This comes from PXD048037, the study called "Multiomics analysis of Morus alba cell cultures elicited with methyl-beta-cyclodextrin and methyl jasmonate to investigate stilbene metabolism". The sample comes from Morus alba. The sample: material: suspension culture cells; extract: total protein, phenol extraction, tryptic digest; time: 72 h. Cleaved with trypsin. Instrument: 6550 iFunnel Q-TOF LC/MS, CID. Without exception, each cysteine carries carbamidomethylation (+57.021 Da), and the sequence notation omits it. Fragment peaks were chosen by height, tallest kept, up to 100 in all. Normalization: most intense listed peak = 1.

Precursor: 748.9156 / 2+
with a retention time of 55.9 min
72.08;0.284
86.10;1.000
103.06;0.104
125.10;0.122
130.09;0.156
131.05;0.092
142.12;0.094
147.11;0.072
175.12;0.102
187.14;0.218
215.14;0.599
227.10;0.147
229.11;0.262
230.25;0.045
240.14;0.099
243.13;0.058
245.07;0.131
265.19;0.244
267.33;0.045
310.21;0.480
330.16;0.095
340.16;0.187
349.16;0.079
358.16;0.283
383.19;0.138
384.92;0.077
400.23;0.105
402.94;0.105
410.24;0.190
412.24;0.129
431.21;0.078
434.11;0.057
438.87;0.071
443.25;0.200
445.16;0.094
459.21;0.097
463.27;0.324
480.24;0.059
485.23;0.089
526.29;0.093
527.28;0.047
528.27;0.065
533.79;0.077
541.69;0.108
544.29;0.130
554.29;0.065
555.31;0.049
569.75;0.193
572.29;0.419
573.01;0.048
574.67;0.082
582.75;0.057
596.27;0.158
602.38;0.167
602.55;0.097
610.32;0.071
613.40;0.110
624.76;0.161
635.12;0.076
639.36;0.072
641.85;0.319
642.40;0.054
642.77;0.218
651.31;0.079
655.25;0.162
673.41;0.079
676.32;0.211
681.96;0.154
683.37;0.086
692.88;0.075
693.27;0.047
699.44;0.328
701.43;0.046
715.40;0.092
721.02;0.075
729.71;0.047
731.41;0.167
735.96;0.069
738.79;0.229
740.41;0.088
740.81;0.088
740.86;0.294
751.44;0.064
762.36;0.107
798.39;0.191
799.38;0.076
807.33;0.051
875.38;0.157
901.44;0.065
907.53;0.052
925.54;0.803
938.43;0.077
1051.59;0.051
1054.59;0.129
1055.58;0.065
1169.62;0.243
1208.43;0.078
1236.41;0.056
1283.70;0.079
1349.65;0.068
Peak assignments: y1 +K at 147.11; y6 at 602.38; y7 +P at 699.44; y9 +PE at 925.54; y9²⁺ at 463.27; y10 +E at 1054.59; y11 +D at 1169.62; y12²⁺ +L at 641.85; b2 +LT at 215.14; b4 +LD at 443.25; b5 +E at 572.29; b7 +PE at 798.39; y1-NH3 at 130.09; y9-H2O at 907.53; y13-H2O²⁺ at 683.37; b3-H2O at 310.21; b5-H2O at 554.29; a2 at 187.14; parent-NH3²⁺ at 740.41; internal-EP at 227.10; internal-LDE at 358.16; internal-TLDE at 459.21; internal-PEPGV at 480.24; imm(V) at 72.08; imm(L/I) at 86.10
Putative peptide: LTLDEPEPGVTVVK
Probability correct: 0.99
Chemical formula: C67H113N15O23 | Error: +2.2 ppm | Matched intensity: 47% | Observed mass: 1495.817 Da | Residues the ladder does not order: L1-T2, P6-E7, G9-V13